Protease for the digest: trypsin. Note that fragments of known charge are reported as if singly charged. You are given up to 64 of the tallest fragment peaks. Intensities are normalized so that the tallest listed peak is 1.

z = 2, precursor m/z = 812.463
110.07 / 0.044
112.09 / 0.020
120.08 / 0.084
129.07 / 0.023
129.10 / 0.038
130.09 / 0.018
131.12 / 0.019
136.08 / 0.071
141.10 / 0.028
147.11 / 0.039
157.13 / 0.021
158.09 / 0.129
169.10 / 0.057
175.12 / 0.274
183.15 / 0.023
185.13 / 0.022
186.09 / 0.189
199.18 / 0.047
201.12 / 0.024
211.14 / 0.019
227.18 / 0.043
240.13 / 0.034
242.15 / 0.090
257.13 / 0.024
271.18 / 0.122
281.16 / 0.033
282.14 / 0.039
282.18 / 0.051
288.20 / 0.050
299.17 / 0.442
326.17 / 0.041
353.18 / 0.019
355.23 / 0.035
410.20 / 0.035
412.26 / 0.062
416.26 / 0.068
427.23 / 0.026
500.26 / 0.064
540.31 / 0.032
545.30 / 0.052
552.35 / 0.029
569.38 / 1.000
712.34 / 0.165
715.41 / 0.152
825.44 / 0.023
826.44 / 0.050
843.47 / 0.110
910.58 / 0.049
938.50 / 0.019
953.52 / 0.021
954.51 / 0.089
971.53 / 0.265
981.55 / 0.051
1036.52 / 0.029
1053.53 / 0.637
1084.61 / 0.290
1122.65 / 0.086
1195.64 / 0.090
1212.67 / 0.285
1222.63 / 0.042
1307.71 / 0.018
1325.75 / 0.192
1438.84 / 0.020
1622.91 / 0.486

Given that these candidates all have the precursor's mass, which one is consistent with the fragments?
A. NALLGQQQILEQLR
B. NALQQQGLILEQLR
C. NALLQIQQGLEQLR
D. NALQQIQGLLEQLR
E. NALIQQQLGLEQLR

C, i.e. NALLQIQQGLEQLR.

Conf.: firm
Marked peaks: 175.12 (y(1)), 288.20 (y(2)), 416.26 (y(3)), 545.30 (y(4)), 715.41 (y(6)), 843.47 (y(7)), 971.53 (y(8)), 1084.61 (y(9)), 1212.67 (y(10)), 1325.75 (y(11)), 1438.84 (y(12)), 186.09 (b(2)), 299.17 (b(3)), 412.26 (b(4)), 540.31 (b(5)), 826.44 (y(7)-NH3), 953.52 (y(8)-H2O), 954.51 (y(8)-NH3), 1195.64 (y(10)-NH3), 281.16 (b(3)-H2O), 282.14 (b(3)-NH3), 158.09 (a(2)), 271.18 (a(3)), 157.13 (AL-CO internal), 185.13 (AL internal), 199.18 (LL-CO internal), 227.18 (LL internal), 242.15 (LQ internal), 257.13 (QQ internal), 355.23 (LLQ internal), 427.23 (IQQG internal), 112.09 (R-NH3 immonium)